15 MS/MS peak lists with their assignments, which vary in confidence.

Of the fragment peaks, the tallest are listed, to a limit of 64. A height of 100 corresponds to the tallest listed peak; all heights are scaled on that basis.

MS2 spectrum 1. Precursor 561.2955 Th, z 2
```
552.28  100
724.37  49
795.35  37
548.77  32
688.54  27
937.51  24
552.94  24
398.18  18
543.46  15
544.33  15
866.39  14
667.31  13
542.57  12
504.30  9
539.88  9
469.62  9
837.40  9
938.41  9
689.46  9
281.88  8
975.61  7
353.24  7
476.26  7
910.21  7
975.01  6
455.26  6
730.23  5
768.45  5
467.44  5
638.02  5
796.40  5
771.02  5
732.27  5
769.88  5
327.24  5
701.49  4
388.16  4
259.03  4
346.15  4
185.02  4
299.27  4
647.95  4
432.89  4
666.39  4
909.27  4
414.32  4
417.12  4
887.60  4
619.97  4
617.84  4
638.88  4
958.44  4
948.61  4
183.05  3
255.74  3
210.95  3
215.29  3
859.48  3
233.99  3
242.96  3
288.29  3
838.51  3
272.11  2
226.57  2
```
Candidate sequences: no confident match
Neutral mass: 1120.576 Da

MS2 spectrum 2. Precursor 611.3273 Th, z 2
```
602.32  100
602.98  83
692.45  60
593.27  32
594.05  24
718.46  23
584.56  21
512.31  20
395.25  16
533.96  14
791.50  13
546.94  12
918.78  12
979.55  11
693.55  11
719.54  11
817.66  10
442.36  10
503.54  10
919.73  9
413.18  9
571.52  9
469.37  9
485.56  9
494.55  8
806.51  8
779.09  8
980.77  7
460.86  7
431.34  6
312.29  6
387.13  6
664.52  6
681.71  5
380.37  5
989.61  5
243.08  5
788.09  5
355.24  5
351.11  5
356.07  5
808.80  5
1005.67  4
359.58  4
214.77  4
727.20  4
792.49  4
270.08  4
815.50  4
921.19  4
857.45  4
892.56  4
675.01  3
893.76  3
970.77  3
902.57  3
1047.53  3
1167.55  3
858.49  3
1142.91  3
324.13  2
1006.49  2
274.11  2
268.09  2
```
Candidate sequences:
1. (+26)-ESSTVFELKR (confidence 65%)
Neutral mass: 1220.640 Da
Matched peaks: 692.45 [y5], 791.50 [y6], 892.56 [y7], 979.55 [y8], 533.96 [y9^2+], 243.08 [b2], 431.34 [b4], 806.51 [b7], 1047.53 [b9], 312.29 [b3-18], 413.18 [b4-18], 512.31 [b5-18], 602.32 [prec-18^2+], 693.55 [y5 iso1], 792.49 [y6 iso1]

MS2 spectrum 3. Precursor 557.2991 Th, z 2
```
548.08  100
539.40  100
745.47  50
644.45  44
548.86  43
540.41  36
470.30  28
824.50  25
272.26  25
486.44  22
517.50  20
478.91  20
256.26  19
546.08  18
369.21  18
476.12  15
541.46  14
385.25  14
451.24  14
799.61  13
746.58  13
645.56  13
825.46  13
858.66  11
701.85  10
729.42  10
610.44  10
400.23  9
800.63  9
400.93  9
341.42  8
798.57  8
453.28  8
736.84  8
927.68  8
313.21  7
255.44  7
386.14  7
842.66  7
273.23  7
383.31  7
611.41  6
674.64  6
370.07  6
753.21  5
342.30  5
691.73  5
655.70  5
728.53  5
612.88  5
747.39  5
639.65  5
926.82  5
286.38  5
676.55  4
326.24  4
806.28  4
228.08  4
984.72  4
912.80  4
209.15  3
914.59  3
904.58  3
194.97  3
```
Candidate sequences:
1. (+26)-DNLTSATLPR (confidence 75%)
Neutral mass: 1112.584 Da
Matched peaks: 272.26 [y2], 385.25 [y3], 486.44 [y4], 644.45 [y6], 745.47 [y7], 858.66 [y8], 256.26 [b2], 369.21 [b3], 470.30 [b4], 729.42 [b7], 728.53 [y7-17], 453.28 [b4-17], 610.44 [b6-18], 824.50 [b8-18], 228.08 [a2], 539.40 [b5-18 or y5-18], 548.08 [prec-18^2+], 370.07 [b3 iso1], 645.56 [y6 iso1], 746.58 [y7 iso1]

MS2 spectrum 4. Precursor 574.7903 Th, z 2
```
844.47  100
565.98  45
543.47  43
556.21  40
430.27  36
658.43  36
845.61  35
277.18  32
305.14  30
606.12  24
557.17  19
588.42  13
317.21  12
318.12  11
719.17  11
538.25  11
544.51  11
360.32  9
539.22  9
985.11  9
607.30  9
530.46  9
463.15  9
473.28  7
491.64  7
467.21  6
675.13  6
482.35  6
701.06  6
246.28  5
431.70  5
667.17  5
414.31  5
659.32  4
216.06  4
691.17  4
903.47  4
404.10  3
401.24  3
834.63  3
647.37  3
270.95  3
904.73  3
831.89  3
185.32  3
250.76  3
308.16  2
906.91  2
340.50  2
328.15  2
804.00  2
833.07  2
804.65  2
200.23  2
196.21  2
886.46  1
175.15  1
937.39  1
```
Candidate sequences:
1. (+26)-YDWDLLAAR (confidence 60%)
Neutral mass: 1147.566 Da
Matched peaks: 175.15 [y1], 246.28 [y2], 317.21 [y3], 430.27 [y4], 543.47 [y5], 658.43 [y6], 844.47 [y7], 305.14 [b2], 606.12 [b4], 903.47 [b7], 473.28 [b3-18], 277.18 [a2], 463.15 [a3], 565.98 [prec-18^2+], 544.51 [y5 iso1], 607.30 [b4 iso1], 659.32 [y6 iso1], 845.61 [y7 iso1]

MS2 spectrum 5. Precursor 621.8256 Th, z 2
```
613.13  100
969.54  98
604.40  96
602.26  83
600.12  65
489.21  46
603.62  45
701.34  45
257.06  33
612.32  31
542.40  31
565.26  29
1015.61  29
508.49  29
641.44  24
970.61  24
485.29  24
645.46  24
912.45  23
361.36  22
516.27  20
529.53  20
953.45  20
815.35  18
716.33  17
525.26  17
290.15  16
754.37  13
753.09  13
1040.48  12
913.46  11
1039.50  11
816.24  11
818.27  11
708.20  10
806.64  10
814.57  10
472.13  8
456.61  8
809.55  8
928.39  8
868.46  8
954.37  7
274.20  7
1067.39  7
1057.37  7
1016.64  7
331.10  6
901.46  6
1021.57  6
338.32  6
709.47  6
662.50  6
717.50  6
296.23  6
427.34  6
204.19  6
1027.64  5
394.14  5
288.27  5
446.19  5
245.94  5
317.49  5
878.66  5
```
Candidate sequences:
1. (ac)-ANSNLVLQADR (confidence 80%)
Neutral mass: 1241.637 Da
Matched peaks: 290.15 [y2], 361.36 [y3], 489.21 [y4], 602.26 [y5], 701.34 [y6], 814.57 [y7], 928.39 [y8], 1015.61 [y9], 508.49 [y9^2+], 565.26 [y10^2+], 542.40 [b5], 641.44 [b6], 754.37 [b7], 953.45 [b9], 472.13 [y4-17], 525.26 [b5-17], 613.13 [prec-18^2+], 954.37 [b9 iso1], 1016.64 [y9 iso1]

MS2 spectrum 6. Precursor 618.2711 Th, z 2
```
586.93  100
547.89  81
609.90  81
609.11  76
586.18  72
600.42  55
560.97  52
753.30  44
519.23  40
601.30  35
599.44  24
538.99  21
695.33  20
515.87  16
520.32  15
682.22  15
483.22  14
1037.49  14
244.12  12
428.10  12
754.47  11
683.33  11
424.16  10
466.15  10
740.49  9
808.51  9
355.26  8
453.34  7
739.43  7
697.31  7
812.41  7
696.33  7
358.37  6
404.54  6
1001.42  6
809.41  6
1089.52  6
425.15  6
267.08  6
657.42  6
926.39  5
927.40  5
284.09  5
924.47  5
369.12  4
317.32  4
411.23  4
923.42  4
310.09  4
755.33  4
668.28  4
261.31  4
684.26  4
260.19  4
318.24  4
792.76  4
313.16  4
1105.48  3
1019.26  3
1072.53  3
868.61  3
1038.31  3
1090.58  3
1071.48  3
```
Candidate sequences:
1. (+26)-DGNDLHM(ox)TYK (confidence 60%)
Neutral mass: 1234.528 Da
Matched peaks: 310.09 [y2], 695.33 [y5], 808.51 [y6], 923.42 [y7], 1037.49 [y8], 519.23 [y8^2+], 547.89 [y9^2+], 313.16 [b3], 428.10 [b4], 926.39 [b8], 1089.52 [b9], 538.99 [y9-18^2+], 1071.48 [b9-18], 1072.53 [b9-17], 609.11 [prec-18^2+], 696.33 [y5 iso1], 809.41 [y6 iso1], 1038.31 [y8 iso1], 1090.58 [b9 iso1]

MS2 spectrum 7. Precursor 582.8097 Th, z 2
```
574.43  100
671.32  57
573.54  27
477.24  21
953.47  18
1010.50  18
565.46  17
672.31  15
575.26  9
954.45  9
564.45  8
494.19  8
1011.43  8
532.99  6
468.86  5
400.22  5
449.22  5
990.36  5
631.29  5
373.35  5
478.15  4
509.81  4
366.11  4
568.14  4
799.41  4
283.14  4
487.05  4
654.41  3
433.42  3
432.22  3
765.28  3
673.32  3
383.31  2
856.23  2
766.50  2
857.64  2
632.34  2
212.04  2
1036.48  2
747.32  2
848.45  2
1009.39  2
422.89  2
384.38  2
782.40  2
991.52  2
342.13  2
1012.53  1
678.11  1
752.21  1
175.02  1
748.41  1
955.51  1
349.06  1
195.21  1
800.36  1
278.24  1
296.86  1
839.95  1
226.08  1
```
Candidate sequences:
1. (+26)-KGPGQPSSPQR (confidence 90%)
Intensity explained: 42%; Bond coverage: 6 of 10; Neutral mass: 1163.605 Da
Matched peaks: 400.22 [y3], 671.32 [y6], 799.41 [y7], 953.47 [y9], 1010.50 [y10], 366.11 [b4], 494.19 [b5], 765.28 [b8], 990.36 [b10], 654.41 [y6-17], 477.24 [b5-17 or y9^2+], 672.31 [y6 iso1], 800.36 [y7 iso1], 954.45 [y9 iso1], 991.52 [b10 iso1], 1011.43 [y10 iso1]

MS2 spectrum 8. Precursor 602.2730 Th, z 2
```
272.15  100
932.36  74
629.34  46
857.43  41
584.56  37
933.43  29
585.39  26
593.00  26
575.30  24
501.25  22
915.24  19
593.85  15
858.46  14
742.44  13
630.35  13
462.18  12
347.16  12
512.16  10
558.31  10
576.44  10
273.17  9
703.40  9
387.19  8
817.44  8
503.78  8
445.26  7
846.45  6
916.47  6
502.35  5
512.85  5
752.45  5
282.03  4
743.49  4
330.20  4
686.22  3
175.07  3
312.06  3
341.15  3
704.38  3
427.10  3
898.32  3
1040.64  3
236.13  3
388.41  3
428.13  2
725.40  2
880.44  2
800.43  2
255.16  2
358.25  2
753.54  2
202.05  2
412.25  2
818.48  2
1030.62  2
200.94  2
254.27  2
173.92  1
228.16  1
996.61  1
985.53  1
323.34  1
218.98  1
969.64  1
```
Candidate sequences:
1. W(diox)QDIQNDPR (confidence 90%)
Formula: C50H74N16O19; Intensity explained: 69%; Bond coverage: 7 of 8; Neutral mass: 1202.531 Da
Matched peaks: 175.07 [y1], 272.15 [y2], 387.19 [y3], 501.25 [y4], 629.34 [y5], 742.44 [y6], 857.43 [y7], 347.16 [b2], 462.18 [b3], 575.30 [b4], 703.40 [b5], 817.44 [b6], 932.36 [b7], 255.16 [y2-17], 725.40 [y6-17], 330.20 [b2-17], 445.26 [b3-17], 558.31 [b4-17], 686.22 [b5-17], 800.43 [b6-17], 502.35 [y4 iso1], 576.44 [b4 iso1], 630.35 [y5 iso1], 704.38 [b5 iso1], 743.49 [y6 iso1], 818.48 [b6 iso1], 858.46 [y7 iso1], 933.43 [b7 iso1]

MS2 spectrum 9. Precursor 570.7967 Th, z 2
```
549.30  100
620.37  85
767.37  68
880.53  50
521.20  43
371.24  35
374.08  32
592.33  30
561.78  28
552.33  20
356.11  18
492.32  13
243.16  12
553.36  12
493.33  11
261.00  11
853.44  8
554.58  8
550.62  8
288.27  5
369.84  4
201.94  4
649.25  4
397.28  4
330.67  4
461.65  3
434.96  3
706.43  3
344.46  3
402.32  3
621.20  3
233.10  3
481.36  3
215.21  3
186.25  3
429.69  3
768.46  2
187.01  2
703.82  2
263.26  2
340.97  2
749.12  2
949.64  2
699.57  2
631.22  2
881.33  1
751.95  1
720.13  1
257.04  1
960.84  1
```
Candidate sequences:
1. (+26)-FSLFAGGM(ox)LR (confidence 90%)
Intensity explained: 77%; Bond coverage: 7 of 9; Neutral mass: 1139.579 Da
Matched peaks: 288.27 [y2], 492.32 [y4], 549.30 [y5], 620.37 [y6], 767.37 [y7], 880.53 [y8], 261.00 [b2], 374.08 [b3], 521.20 [b4], 592.33 [b5], 649.25 [b6], 706.43 [b7], 853.44 [b8], 243.16 [b2-18], 356.11 [b3-18], 233.10 [a2], 561.78 [prec-18^2+], 621.20 [y6 iso1], 768.46 [y7 iso1]

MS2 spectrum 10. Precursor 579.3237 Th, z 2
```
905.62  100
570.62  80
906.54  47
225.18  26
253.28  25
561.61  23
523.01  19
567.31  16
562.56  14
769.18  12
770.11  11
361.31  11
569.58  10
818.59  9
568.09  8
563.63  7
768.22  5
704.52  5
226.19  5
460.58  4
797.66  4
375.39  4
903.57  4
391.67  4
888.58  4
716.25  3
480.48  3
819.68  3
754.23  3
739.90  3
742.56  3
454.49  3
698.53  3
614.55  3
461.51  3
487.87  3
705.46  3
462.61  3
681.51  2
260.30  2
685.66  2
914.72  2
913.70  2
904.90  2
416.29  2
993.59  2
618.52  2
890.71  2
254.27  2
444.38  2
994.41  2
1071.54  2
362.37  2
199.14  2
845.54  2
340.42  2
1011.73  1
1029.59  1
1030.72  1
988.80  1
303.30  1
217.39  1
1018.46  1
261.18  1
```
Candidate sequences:
1. (+26)-LLSNDEVTIK (confidence 85%)
Intensity explained: 64%; Bond coverage: 7 of 9; Neutral mass: 1156.633 Da
Matched peaks: 260.30 [y2], 361.31 [y3], 460.58 [y4], 704.52 [y6], 818.59 [y7], 905.62 [y8], 253.28 [b2], 454.49 [b4], 569.58 [b5], 698.53 [b6], 797.66 [b7], 888.58 [y8-17], 681.51 [b6-17], 225.18 [a2], 570.62 [prec-18^2+], 362.37 [y3 iso1], 705.46 [y6 iso1], 819.68 [y7 iso1], 906.54 [y8 iso1]

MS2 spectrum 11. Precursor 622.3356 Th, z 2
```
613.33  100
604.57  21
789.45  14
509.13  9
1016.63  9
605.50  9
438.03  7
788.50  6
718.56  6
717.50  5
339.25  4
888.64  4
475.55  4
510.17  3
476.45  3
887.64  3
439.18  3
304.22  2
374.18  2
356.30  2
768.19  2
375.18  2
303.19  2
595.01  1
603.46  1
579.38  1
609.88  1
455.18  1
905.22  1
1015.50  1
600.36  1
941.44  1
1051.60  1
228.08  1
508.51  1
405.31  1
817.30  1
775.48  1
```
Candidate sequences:
1. QVQVALETAQ(deam)R (confidence 65%)
2. QVQ(deam)VALETAQR (confidence 10%)
The site of the modification is ambiguous.
Neutral mass: 1242.657 Da
Matched peaks, assuming the first: 304.22 [y2], 718.56 [y6], 789.45 [y7], 888.64 [y8], 1016.63 [y9], 509.13 [y9^2+], 356.30 [b3], 339.25 [b3-17], 613.33 [prec-18^2+]

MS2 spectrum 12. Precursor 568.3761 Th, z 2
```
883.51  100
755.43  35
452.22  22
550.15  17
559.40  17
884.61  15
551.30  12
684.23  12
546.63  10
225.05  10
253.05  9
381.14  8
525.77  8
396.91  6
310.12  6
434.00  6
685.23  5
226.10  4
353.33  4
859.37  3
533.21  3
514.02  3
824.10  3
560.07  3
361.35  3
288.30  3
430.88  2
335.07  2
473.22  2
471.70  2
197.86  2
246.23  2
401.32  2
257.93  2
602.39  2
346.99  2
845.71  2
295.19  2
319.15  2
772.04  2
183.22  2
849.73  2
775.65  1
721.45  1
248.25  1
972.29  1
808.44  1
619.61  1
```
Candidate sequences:
1. (+26)-LLGAALPLLTK (confidence 85%)
Intensity explained: 67%; Bond coverage: 5 of 10; Neutral mass: 1134.738 Da
Matched peaks: 361.35 [y3], 684.23 [y6], 755.43 [y7], 883.51 [y9], 253.05 [b2], 310.12 [b3], 381.14 [b4], 452.22 [b5], 225.05 [a2], 353.33 [a4], 559.40 [prec-18^2+], 685.23 [y6 iso1], 884.61 [y9 iso1]

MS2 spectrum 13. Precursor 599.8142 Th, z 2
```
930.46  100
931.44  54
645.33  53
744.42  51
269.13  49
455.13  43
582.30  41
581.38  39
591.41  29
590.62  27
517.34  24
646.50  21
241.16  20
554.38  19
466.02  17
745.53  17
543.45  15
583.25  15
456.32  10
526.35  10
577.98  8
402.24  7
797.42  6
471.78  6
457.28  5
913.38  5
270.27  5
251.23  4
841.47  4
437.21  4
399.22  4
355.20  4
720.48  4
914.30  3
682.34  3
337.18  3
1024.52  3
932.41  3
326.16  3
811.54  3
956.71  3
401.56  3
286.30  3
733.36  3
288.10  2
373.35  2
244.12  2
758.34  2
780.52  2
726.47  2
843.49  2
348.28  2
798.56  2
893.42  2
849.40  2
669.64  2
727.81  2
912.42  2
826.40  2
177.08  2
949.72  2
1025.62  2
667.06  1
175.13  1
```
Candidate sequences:
1. (+26)-LEWVQDNIR (confidence 75%)
Neutral mass: 1197.614 Da
Matched peaks: 175.13 [y1], 288.10 [y2], 402.24 [y3], 517.34 [y4], 645.33 [y5], 744.42 [y6], 930.46 [y7], 466.02 [y7^2+], 269.13 [b2], 455.13 [b3], 554.38 [b4], 682.34 [b5], 797.42 [b6], 1024.52 [b8], 726.47 [y6-18], 912.42 [y7-18], 913.38 [y7-17], 251.23 [b2-18], 437.21 [b3-18], 893.42 [b7-18], 241.16 [a2], 526.35 [a4], 590.62 [prec-18^2+], 456.32 [b3 iso1], 646.50 [y5 iso1], 745.53 [y6 iso1], 798.56 [b6 iso1], 914.30 [y7-17 iso1], 931.44 [y7 iso1], 1025.62 [b8 iso1]

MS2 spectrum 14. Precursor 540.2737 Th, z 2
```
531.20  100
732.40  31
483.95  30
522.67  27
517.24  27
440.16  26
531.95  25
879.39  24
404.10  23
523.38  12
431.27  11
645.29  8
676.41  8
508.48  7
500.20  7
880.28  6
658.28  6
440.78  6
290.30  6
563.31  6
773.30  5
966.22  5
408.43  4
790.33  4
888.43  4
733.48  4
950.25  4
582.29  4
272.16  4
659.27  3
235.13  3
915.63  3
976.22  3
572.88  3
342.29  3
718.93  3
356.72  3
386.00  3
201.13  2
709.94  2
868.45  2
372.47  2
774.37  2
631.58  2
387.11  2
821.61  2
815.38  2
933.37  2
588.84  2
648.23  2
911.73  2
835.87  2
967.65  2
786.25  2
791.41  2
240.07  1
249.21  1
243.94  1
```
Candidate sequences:
1. LSM(ox)SQLNE(me)K (confidence 90%)
Formula: C44H78N12O17S; Intensity explained: 68%; Bond coverage: 8 of 8; Neutral mass: 1078.533 Da
Matched peaks: 290.30 [y2], 404.10 [y3], 517.24 [y4], 645.29 [y5], 732.40 [y6], 879.39 [y7], 440.16 [y7^2+], 483.95 [y8^2+], 201.13 [b2], 563.31 [b5], 676.41 [b6], 790.33 [b7], 933.37 [b8], 272.16 [y2-18], 500.20 [y4-17], 431.27 [y7-18^2+], 658.28 [b6-18], 773.30 [b7-17], 531.20 [prec-18^2+], 733.48 [y6 iso1], 774.37 [b7-17 iso1], 791.41 [b7 iso1], 880.28 [y7 iso1]

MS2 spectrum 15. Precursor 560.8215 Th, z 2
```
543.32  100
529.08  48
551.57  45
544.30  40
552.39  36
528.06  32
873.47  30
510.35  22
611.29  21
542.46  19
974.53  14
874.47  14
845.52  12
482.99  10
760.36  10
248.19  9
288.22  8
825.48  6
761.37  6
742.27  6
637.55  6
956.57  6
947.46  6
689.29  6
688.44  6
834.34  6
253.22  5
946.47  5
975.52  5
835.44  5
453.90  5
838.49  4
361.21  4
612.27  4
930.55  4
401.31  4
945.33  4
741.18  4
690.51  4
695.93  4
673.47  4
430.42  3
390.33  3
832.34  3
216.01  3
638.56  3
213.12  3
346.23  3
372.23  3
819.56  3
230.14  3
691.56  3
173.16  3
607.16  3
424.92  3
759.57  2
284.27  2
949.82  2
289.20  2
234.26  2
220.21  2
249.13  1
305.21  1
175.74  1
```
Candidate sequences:
1. (+26)-IRVDYSITK (confidence 40%)
Neutral mass: 1119.628 Da
Matched peaks: 248.19 [y2], 361.21 [y3], 611.29 [y5], 825.48 [y7], 510.35 [b4], 673.47 [b5], 760.36 [b6], 873.47 [b7], 974.53 [b8], 230.14 [y2-18], 956.57 [b8-18], 845.52 [a7], 551.57 [prec-18^2+], 612.27 [y5 iso1], 761.37 [b6 iso1], 874.47 [b7 iso1], 975.52 [b8 iso1]

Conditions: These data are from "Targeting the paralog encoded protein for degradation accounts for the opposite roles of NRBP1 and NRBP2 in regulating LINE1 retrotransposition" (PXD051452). The sample analysed here came from Homo sapiens. Digestion of the proteins employed trypsin. Fragments were measured at unit resolution, so match them within 0.5 m/z.